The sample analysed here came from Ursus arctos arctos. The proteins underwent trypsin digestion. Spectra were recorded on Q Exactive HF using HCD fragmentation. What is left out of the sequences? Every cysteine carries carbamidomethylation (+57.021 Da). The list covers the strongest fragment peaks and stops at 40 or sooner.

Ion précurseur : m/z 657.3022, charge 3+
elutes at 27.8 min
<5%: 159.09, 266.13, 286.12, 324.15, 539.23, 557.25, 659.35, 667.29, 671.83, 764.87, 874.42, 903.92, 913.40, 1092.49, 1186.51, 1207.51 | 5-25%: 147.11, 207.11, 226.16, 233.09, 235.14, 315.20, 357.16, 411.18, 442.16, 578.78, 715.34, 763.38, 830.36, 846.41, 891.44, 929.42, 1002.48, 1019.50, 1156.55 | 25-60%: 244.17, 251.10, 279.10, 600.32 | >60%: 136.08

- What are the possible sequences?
  YN(+0.98)YVSWHQQYPGMAPK, confident, 98%

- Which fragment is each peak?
  147.11 -> y1, 244.17 -> y2, 315.20 -> y3, 600.32 -> y6, 763.38 -> y7, 891.44 -> y8, 1019.50 -> y9, 1156.55 -> y10, 578.78 -> y10^2, 671.83 -> y11^2, 715.34 -> y12^2, 764.87 -> y13^2, 846.41 -> y14^2, 903.92 -> y15^2, 279.10 -> b2, 442.16 -> b3, 1207.51 -> b9, 226.16 -> y2-H2O, 874.42 -> y8-NH3, 1002.48 -> y9-NH3, 251.10 -> a2, 266.13 -> int HQ, 286.12 -> int PGM, 324.15 -> int WH, 357.16 -> int PGMA, 411.18 -> int SWH, 539.23 -> int SWHQ, 557.25 -> int HQQY, 136.08 -> immonium Y, 159.09 -> immonium W

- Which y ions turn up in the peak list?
  y1, y2, y3, y6, y7, y8, y9, y10, y11, y12, y13, y14 and y15.

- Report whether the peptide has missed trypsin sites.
  None present.

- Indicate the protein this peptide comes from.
  Ig-like domain-containing protein (A0A452RJM1, Ursus americanus), residues 52 to 67 (not unique: other genes encoding it, 1).